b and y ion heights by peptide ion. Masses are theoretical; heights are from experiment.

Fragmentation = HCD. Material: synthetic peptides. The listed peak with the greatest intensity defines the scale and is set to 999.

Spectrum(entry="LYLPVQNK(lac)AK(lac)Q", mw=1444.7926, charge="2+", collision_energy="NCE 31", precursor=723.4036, ions=[(147.076, 574, "y1"), (277.155, 999, "b2"), (347.193, 588, "y2"), (390.239, 77, "b3"), (418.230, 99, "y3"), (480.261, 6, "y7 2+"), (487.292, 44, "b4"), (514.792, 15, "b8 2+"), (618.346, 64, "y4"), (714.419, 32, "b6"), (732.389, 33, "y5"), (828.461, 4, "b7"), (860.447, 67, "y6"), (1028.578, 46, "b8"), (1056.568, 111, "y8"), (1099.615, 20, "b9"), (1169.652, 33, "y9"), (1299.731, 25, "b10")])

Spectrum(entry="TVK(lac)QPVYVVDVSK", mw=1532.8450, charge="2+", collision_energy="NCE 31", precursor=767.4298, ions=[(147.113, 89, "y1"), (201.123, 112, "b2"), (234.145, 126, "y2"), (333.213, 12, "y3"), (363.213, 43, "b6 2+"), (401.239, 259, "b3"), (448.240, 148, "y4"), (547.309, 444, "y5"), (646.377, 58, "y6"), (667.372, 54, "y11 2+"), (809.440, 181, "y7"), (908.509, 50, "y8"), (1005.562, 999, "y9"), (1133.620, 122, "y10"), (1333.736, 37, "y11")])

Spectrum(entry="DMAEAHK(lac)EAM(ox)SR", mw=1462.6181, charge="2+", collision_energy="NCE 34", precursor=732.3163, ions=[(175.119, 218, "y1"), (247.075, 999, "b2"), (262.151, 184, "y2"), (318.112, 598, "b3"), (409.186, 76, "y3"), (447.154, 349, "b4"), (473.724, 628, "y7 2+"), (480.223, 310, "y4"), (509.243, 404, "y8 2+"), (518.192, 154, "b5"), (573.764, 80, "y9 2+"), (609.266, 710, "y5"), (609.283, 710, "y10 2+"), (655.250, 276, "b6"), (674.803, 241, "y11 2+"), (809.382, 698, "y6"), (855.367, 204, "b7"), (946.441, 657, "y7"), (984.409, 192, "b8"), (1017.478, 380, "y8"), (1055.446, 119, "b9"), (1146.521, 206, "y9"), (1202.482, 57, "b10"), (1217.558, 174, "y10")])

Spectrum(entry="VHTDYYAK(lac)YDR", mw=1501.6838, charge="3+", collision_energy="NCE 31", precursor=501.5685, ions=[(175.119, 806, "y1"), (237.135, 171, "b2"), (290.146, 160, "y2"), (327.166, 99, "y4 2+"), (338.182, 64, "b3"), (362.685, 58, "y5 2+"), (390.172, 5, "b6 2+"), (444.217, 14, "y6 2+"), (453.209, 816, "y3"), (607.280, 3, "b9 2+"), (616.273, 329, "b5"), (653.325, 999, "y4"), (724.362, 252, "y5"), (779.336, 109, "b6"), (850.373, 90, "b7"), (887.426, 35, "y6")])